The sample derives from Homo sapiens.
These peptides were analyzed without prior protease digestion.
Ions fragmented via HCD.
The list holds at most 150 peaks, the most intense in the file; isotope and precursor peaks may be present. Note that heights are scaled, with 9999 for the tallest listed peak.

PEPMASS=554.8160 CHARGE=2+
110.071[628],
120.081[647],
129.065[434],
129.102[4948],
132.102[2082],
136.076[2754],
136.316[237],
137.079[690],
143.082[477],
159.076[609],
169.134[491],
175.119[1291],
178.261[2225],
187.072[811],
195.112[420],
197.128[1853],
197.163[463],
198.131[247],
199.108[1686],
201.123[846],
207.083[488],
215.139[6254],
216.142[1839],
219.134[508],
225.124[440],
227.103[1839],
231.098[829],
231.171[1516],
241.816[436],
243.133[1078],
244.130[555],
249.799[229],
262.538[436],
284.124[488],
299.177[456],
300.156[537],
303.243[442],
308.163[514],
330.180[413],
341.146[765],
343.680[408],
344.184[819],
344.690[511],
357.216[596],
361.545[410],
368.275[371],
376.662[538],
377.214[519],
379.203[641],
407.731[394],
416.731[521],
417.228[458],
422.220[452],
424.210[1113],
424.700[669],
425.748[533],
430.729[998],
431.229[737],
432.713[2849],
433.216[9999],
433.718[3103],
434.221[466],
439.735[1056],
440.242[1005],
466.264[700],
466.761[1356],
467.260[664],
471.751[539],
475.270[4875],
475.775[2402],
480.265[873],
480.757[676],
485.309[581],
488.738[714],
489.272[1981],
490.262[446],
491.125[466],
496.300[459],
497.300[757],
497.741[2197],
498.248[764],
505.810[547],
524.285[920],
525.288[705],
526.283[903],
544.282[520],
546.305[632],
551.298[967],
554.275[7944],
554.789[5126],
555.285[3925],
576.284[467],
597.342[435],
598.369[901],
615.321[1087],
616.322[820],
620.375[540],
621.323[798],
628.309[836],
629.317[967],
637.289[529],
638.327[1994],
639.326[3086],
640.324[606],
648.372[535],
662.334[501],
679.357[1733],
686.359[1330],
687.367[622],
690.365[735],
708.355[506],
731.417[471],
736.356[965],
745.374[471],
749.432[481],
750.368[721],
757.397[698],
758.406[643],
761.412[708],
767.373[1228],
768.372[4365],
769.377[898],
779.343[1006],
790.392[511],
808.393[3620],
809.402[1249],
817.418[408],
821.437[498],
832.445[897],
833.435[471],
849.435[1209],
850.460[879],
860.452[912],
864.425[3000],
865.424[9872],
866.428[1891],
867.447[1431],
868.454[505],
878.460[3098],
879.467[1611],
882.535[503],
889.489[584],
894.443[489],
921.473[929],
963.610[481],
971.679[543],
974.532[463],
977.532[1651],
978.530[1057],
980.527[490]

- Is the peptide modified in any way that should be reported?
  No, none to report.

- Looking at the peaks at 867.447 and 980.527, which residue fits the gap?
  Taking the difference yields 113.080, in agreement with leucine or isoleucine (L/I), residue mass 113.084.

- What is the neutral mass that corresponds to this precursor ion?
  1107.617 Da, found by subtracting 1.00728 from the m/z and multiplying the difference by 2.

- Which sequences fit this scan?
  KIDKYTEVL
Match confidence: high
Other contenders: none

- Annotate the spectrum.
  {"132.10": "y1", "136.08": "imm. Y", "137.08": "imm. Y M+1", "231.17": "y2", "357.22": "b3", "430.73": "b7-18^2+", "431.23": "b7-18^2+ M+1", "439.74": "b7^2+", "480.27": "b8-18^2+", "480.76": "b8-17^2+", "485.31": "b4", "489.27": "b8^2+", "546.31": "prec-17^2+", "620.38": "a5", "648.37": "b5", "731.42": "b6-18", "849.44": "y7-18", "860.45": "b7-18", "867.45": "y7", "868.45": "y7 M+1", "878.46": "b7", "879.47": "b7 M+1", "977.53": "b8", "978.53": "b8 M+1", "980.53": "y8"}

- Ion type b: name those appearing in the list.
  b3, b4, b5, b7 and b8.

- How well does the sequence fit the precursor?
  The theoretical value, m/z 554.8161, yields a relative error of -0.1 ppm.

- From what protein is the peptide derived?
  Large ribosomal subunit protein uL13 (RPL13A, P40429), residues 188 to 196.